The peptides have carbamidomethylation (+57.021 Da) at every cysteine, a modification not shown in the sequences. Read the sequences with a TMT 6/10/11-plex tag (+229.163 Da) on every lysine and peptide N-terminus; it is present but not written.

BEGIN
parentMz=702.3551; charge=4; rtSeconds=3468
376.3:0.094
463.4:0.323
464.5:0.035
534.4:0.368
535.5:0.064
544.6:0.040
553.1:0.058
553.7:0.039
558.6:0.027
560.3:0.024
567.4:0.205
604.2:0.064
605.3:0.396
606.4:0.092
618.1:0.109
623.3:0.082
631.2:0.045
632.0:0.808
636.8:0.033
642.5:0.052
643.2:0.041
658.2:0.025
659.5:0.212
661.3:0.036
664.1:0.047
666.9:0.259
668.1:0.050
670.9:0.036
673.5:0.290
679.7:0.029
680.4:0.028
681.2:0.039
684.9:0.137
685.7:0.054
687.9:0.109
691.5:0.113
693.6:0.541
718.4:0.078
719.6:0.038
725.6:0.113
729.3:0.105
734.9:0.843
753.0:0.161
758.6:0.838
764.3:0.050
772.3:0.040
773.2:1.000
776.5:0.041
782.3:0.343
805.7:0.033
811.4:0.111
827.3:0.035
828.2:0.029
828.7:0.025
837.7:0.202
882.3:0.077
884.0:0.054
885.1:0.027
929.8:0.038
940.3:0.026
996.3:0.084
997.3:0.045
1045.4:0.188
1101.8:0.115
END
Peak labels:
| m/z | ion |
|---|---|
| 376.3 | y1 +K |
| 463.4 | y2 +S |
| 534.4 | y3 +A |
| 605.3 | y4 +A |
| 718.4 | y5 +L |
| 773.2 | y12++ |
| 837.7 | y13++ +E |
| 882.3 | b5 |
| 996.3 | b6 +N |
| 567.4 | b7++ +H |
| 632.0 | b8++ +E |
| 673.5 | b14+++ |
| 1045.4 | b15++ +A |
| 1101.8 | b16++ +L |
| 734.9 | b16+++ |
| 758.6 | b17+++ +A |
| 782.3 | b18+++ +A |
| 811.4 | b19+++ +S |
| 464.5 | y2 13C |
| 535.5 | y3 13C |
| 606.4 | y4 13C |
| 719.6 | y5 13C |
| 997.3 | b6 13C |
Candidate sequences:
- CFSEENHEPLRTQCALAASK: confident, 99%
Mods: only the fixed ones
Cleavages seen: 10 of 19
Protein match: Vacuolar protein sorting-associated protein 35 (Vps35, Q9EQH3)
Order not shown by the fragments: C1-E5, P9-C14

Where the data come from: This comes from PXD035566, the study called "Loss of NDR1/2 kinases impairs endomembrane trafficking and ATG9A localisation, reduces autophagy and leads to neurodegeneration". The sample was obtained from Mus musculus. Sample details: strain: C57BL/6J background; material: hippocampus; time: postnatal day 20; extract: total proteome (phospho-enrichment flow-through), high-pH reversed-phase fraction; tmt mix: 5 control and 5 Ndr1/2 double knockout hippocampi; fraction: high-pH fraction 4. Cleaved with trypsin. MS2 spectra: CID, acquired on Orbitrap Eclipse. Fragment m/z values are accurate only to about 0.5.